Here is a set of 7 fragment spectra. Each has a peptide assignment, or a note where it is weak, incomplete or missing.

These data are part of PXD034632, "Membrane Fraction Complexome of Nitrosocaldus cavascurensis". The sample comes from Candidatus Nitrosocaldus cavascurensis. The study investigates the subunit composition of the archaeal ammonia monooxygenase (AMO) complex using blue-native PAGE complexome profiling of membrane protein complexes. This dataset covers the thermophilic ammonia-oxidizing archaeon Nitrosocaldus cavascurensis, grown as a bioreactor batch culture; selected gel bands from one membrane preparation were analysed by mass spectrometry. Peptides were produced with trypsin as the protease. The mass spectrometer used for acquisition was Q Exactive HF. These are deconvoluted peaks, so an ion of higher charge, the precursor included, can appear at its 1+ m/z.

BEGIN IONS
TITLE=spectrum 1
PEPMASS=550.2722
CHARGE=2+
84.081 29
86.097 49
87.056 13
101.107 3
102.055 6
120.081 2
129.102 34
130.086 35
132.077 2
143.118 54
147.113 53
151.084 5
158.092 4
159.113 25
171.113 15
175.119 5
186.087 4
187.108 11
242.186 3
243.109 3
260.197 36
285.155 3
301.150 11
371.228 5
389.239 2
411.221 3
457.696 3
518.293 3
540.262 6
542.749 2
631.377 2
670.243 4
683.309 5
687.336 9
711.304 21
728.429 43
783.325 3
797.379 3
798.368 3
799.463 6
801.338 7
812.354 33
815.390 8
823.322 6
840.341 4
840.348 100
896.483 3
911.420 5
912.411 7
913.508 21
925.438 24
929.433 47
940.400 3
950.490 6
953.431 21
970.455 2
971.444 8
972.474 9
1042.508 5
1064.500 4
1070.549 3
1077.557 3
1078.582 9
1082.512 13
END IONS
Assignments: 147.113 is y1 +K, 260.197 is y2 +L, 389.239 is y3 +E, 540.262 is y4 +E(+21.98), 687.336 is y5 +F, 815.390 is y6 +Q, 929.433 is y7 +N, 1042.508 is y8 +L, 171.113 is b2 +GL, 285.155 is b3 +N, 711.304 is b6 +QFE(+21.98), 840.348 is b7 +E, 953.431 is b8 +L, 129.102 is y1-H2O, 130.086 is y1-NH3, 242.186 is y2-H2O, 371.228 is y3-H2O, 797.379 is y6-H2O, 798.368 is y6-NH3, 911.420 is y7-H2O, 912.411 is y7-NH3, 823.322 is b7-NH3, 143.118 is a2, 683.309 is a6, 812.354 is a7, 925.438 is a8, 243.109 is internal-NQ, 84.081 is K-NH3 immonium, 86.097 is L/I immonium, 87.056 is N immonium, 101.107 is K immonium, 102.055 is E immonium, 120.081 is F immonium
Top hit: GLNQFEELK with a sodium ion in place of a proton (+21.982 Da) (unlocalised) 90%
Species: Candidatus Nitrosocaldus

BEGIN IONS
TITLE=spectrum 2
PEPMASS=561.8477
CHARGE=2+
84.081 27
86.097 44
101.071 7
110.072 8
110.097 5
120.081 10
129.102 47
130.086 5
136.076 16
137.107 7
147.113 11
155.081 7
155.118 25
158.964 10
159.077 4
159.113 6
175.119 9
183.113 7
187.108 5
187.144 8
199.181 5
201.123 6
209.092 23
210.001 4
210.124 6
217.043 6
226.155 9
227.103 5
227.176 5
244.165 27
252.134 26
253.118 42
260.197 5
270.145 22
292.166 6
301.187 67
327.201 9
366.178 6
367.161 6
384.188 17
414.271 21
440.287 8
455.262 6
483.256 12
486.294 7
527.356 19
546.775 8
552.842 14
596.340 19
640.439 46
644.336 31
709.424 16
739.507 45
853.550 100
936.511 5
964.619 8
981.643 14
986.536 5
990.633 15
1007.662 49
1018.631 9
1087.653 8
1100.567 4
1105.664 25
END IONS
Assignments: 147.113 is y1 +K, 244.165 is y2 +P, 301.187 is y3 +G, 414.271 is y4 +I, 527.356 is y5 +L, 640.439 is y6 +L, 739.507 is y7 +V, 853.550 is y8 +N, 981.643 is y9 +K, 270.145 is b2 +(+26.02)-DK, 384.188 is b3 +N, 483.256 is b4 +V, 596.340 is b5 +L, 709.424 is b6 +L, 129.102 is y1-H2O, 130.086 is y1-NH3, 226.155 is y2-H2O, 964.619 is y9-NH3, 252.134 is b2-H2O, 253.118 is b2-NH3, 366.178 is b3-H2O, 367.161 is b3-NH3, 455.262 is a4, 552.842 is p-H2O++, 155.081 is internal-GP, 199.181 is internal-LL-CO, 227.176 is internal-LL, 327.201 is internal-NVL, 440.287 is internal-NVLL, 84.081 is K-NH3 immonium, 86.097 is L/I immonium
Top hit: (+26.02)-DKNVLLIGPK 90%
Modified residues: an acetaldehyde adduct on the N-terminus
Intensity explained: 67%
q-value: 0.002
Species: Candidatus Nitrosocaldus

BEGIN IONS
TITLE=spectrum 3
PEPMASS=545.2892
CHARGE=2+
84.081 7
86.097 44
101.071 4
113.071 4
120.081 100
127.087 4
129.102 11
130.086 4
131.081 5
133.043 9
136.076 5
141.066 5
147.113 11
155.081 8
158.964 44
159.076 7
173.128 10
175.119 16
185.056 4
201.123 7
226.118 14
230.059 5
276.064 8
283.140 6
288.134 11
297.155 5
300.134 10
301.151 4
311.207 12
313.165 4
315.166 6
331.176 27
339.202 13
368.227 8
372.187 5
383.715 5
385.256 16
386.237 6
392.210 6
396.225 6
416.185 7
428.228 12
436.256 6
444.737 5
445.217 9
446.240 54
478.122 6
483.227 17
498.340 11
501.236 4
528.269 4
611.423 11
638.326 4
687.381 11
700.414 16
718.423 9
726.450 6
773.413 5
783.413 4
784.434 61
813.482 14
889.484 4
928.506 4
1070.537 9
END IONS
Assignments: 147.113 is y1 +K, 446.240 is y3 +PW(+15.99), 687.381 is y6 +GAI, 784.434 is y7 +P, 159.076 is b2 +GT, 129.102 is y1-H2O, 130.086 is y1-NH3, 331.176 is y2-H2O, 428.228 is y3-H2O, 141.066 is b2-H2O, 288.134 is b3-H2O, 131.081 is a2, 127.087 is internal-PG-CO, 155.081 is internal-PG, 226.118 is internal-PGA, 300.134 is internal-PW(+15.99), 339.202 is internal-PGAI, 436.256 is internal-PGAIP, 638.326 is internal-PGAIPW(+15.99), 84.081 is K-NH3 immonium, 86.097 is L/I immonium, 120.081 is F immonium
Top hit: GTFPGAIPW(+15.99)K 70%; alternatively another sequence or form 30%

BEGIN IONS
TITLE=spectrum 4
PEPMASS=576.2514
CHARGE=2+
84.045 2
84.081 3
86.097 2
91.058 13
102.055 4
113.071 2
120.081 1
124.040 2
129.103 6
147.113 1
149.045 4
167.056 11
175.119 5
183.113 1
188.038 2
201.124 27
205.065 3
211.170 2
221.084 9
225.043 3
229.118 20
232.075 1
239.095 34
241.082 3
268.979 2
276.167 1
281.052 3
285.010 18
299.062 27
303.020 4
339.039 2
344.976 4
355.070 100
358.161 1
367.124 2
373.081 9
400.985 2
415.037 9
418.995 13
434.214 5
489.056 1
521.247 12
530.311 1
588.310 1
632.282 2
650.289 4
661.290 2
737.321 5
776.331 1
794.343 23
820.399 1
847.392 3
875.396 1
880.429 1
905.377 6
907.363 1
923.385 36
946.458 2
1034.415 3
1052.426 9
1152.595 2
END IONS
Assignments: 175.119 is y1 +R, 434.214 is y3 +GW(+15.99), 521.247 is y4 +S, 650.289 is y5 +E, 737.321 is y6 +S, 794.343 is y7 +G, 923.385 is y8 +E, 1052.426 is y9 +E, 229.118 is b2 +VE, 358.161 is b3 +E, 632.282 is y5-H2O, 776.331 is y7-H2O, 905.377 is y8-H2O, 1034.415 is y9-H2O, 201.124 is a2, 84.045 is E-H2O immonium, 102.055 is E immonium
Top hit: VEEGSESGW(+15.99)R 75%; alternatively another sequence or form 25%

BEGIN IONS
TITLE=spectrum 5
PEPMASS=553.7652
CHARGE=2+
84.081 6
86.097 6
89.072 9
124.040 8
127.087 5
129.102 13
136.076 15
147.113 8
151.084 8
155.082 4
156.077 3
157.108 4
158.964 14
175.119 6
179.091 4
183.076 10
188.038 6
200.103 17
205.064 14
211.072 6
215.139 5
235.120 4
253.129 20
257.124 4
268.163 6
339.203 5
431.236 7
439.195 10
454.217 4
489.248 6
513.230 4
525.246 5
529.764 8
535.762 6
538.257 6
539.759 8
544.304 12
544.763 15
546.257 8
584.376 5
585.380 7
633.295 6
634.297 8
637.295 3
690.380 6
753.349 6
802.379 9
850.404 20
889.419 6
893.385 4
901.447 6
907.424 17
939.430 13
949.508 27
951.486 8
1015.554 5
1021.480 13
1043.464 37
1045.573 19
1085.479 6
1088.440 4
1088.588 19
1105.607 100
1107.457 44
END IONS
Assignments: 156.077 is y1 +H, 253.129 is y2 +P, 439.195 is y4 +GE, 538.257 is y5 +V, 753.349 is y8 +GGT, 850.404 is y9 +P, 907.424 is y10 +G, 454.217 is y10++, 200.103 is b2 +AQ, 257.124 is b3 +G, 235.120 is y2-H2O, 889.419 is y10-H2O, 183.076 is b2-NH3, 544.763 is p-H2O++
Top hit: AQGPGGTVGEPH 99%
Modified residues: none
Molecular formula: C46H71N15O17
Intensity explained: 20%
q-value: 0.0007
Species: Candidatus Nitrosocaldus
Termini: one end was not made by the enzyme

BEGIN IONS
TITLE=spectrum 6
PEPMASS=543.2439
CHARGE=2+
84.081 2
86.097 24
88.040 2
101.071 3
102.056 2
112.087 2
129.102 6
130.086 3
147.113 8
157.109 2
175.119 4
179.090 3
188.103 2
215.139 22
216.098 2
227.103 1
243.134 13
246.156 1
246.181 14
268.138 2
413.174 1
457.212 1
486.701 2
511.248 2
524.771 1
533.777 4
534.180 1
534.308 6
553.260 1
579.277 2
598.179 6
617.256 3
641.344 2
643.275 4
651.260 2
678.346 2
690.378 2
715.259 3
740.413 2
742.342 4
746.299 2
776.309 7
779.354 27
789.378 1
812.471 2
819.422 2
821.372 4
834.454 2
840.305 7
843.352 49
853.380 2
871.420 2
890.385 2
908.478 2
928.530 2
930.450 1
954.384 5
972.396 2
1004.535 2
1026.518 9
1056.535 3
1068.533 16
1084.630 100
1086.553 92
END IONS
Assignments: 147.113 is y1 +K, 246.181 is y2 +V, 617.256 is y5 +SM(+15.99)D(+21.98), 746.299 is y6 +E, 843.352 is y7 +P, 972.396 is y8 +E, 486.701 is y8++, 243.134 is b2 +IE, 840.305 is b7, 129.102 is y1-H2O, 130.086 is y1-NH3, 553.260 is y5-CH4SO, 779.354 is y7-CH4SO, 413.174 is y7-H2O++, 954.384 is y8-H2O, 776.309 is b7-CH4SO, 215.139 is a2, 598.179 is internal-PESM(+15.99)D(+21.98), 84.081 is K-NH3 immonium, 86.097 is L/I immonium, 102.056 is E immonium
Top hit: IEPESM(+15.99)DVK plus a sodium ion in place of a proton (+21.982 Da), site not determined 90%
Species: Candidatus Nitrosocaldus

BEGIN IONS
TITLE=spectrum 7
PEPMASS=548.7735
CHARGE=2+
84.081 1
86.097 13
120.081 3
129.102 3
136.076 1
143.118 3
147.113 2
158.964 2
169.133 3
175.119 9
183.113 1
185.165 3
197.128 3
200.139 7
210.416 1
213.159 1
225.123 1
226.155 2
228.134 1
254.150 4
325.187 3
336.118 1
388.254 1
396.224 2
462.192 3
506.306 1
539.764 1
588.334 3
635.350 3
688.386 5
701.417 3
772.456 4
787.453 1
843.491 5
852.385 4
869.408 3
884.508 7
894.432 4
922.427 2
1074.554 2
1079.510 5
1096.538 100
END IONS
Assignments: 175.119 is y1 +R, 506.306 is y4 +AFI, 635.350 is y5 +E, 869.408 is y7 +PD(+21.98), 228.134 is b2 +NL, 325.187 is b3 +P, 462.192 is b4 +D(+21.98), 922.427 is b8, 852.385 is y7-NH3, 200.139 is a2, 894.432 is a8, 539.764 is p-H2O++, 1096.538 is p, 86.097 is L/I immonium, 120.081 is F immonium
Top hit: NLPDEAFIR and a sodium ion in place of a proton (+21.982 Da), position not fixed by the fragments 90%
Species: Candidatus Nitrosocaldus